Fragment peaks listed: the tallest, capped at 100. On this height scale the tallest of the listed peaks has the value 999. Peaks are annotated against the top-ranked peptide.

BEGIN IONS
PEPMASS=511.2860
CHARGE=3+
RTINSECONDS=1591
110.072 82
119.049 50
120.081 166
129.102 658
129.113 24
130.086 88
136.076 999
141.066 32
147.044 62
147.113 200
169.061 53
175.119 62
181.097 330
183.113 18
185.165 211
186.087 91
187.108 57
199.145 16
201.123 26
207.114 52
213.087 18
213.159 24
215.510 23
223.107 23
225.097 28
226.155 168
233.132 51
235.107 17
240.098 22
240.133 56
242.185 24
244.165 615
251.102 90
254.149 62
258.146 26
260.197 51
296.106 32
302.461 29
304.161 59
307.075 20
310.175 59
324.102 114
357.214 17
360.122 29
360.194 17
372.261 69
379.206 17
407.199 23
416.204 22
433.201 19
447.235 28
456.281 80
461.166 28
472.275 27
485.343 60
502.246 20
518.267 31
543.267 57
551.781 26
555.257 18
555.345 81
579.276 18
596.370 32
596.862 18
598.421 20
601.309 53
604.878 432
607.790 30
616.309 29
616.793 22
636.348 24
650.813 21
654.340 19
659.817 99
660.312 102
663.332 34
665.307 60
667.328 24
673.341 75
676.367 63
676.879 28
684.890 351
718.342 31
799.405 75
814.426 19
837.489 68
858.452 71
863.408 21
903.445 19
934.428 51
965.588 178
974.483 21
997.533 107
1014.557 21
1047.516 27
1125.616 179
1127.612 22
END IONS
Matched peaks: {"y1 +K": 147.113, "y2 +P": 244.165, "y3 +K": 372.261, "y4 +I": 485.343, "y5 +L": 598.421, "y10(2+)": 555.345, "y11(2+) +V": 604.878, "y12(2+) +C(+57.02)": 684.890, "b2 +YC(+57.02)": 324.102, "b4 +VR": 579.276, "b8": 934.428, "b9 +L": 1047.516, "y1-H2O": 129.102, "y1-NH3": 130.086, "y2-H2O": 226.155, "y11-NH3(2+)": 596.370, "y12-NH3(2+)": 676.367, "a2": 296.106, "internal-IK": 242.185, "imm(R)": 129.113, "imm(Y)": 136.076}
Top hit: YC(+57.02)VRPNSGLIKPK [confident]
Monoisotopic mass: 1530.8341 Da | Mass error: +1.4 ppm | Intensity explained: 51% | Protein: MSP domain-containing protein (100114006, A0A7M7G1Q1) | Species: Nasonia vitripennis | Measured neutral mass: 1530.836 Da
Apparently also in the isolation window: KEVVM(+15.99)DFM(+15.99)AHYK, 3+, precursor 510.57. Ions: b2 258.146, y2 310.175, b3 357.214, y3 447.235, b4 456.281, y5 665.307, b6 718.342

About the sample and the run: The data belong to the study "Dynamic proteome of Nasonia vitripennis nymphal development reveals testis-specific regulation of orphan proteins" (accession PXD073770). Sample origin: Nasonia vitripennis. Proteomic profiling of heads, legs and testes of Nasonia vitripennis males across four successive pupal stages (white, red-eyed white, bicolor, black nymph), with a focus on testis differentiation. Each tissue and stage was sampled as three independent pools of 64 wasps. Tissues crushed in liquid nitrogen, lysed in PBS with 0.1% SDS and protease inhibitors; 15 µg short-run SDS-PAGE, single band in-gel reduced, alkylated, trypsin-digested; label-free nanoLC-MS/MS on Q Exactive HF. Digestion: trypsin. The instrument was Q Exactive HF.